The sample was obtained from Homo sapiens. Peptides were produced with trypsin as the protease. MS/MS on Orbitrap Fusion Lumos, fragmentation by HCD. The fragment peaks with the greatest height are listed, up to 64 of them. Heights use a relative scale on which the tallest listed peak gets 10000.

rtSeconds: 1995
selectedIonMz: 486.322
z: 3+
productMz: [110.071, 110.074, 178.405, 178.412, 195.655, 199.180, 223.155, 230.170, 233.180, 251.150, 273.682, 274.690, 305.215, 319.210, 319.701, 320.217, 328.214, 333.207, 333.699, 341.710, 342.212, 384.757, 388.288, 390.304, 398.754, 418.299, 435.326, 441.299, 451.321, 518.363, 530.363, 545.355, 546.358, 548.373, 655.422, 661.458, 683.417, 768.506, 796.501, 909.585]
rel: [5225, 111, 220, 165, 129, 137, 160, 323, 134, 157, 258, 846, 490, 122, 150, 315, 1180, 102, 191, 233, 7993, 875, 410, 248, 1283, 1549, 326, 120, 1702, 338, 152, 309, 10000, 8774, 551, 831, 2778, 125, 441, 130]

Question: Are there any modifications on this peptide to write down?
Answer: Yes, it has a TMTpro tag on the N-terminus and a TMTpro tag on K7.

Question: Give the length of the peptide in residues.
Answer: The peptide is 7 residues long.

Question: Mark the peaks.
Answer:
mz,ion
451.321,y1 +K[TMTpro]
548.373,y2 +P
274.690,y2^2
661.458,y3 +I
418.299,b1 +[TMTpro]-I
546.358,b2 +Q
683.417,b3 +H
342.212,b3^2
796.501,b4 +L
398.754,b4^2
909.585,b5 +I
530.363,y2-H2O
333.207,b3-H2O^2
333.699,b3-NH3^2
390.304,a1
518.363,a2
655.422,a3
768.506,a4
223.155,int HL-CO
251.150,int HL
110.071,immonium H
305.215,whole tag

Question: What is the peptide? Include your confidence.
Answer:
  [TMTpro]-IQHLIPK[TMTpro], 99%

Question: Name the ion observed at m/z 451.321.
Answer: m/z 451.321 is identified as y1, representing the last residue (K), charge 1+.

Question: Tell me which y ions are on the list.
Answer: y1, y2 and y3.

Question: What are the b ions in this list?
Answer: b1, b2, b3, b4 and b5.